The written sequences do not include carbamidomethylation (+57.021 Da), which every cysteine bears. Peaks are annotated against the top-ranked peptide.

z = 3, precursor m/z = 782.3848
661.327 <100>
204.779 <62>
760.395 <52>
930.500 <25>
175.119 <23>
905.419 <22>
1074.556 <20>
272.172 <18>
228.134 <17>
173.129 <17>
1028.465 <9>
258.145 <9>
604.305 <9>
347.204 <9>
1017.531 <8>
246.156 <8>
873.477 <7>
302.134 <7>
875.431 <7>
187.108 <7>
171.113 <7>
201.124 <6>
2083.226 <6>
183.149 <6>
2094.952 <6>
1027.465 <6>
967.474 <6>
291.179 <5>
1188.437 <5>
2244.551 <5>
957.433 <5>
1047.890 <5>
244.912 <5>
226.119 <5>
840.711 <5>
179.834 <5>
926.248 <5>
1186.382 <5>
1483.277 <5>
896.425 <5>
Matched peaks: {"y1 +R": 175.119, "y2 +A": 246.156, "y3 +T": 347.204, "y5 +QE": 604.305, "y6 +G": 661.327, "y7 +V": 760.395, "y8 +L": 873.477, "y9 +G": 930.500, "y10 +S": 1017.531, "y11 +G": 1074.556, "b2 +GL": 171.113, "b3 +G": 228.134, "int(SGL)": 258.145, "int(ETA)": 302.134}
Leading candidate: GLGLDENGEALAMGSGLVGQETAR
Assignment confidence: 0.99
Modified residues: none | Chemical formula: C96H161N29O37S | Calculated monoisotopic mass: 2344.1329 Da | Mass error: -0.1 ppm | Backbone bonds with an ion: 12 of 23 | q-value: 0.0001

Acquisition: Proteolysis: trypsin. The mass spectrometer was Q Exactive.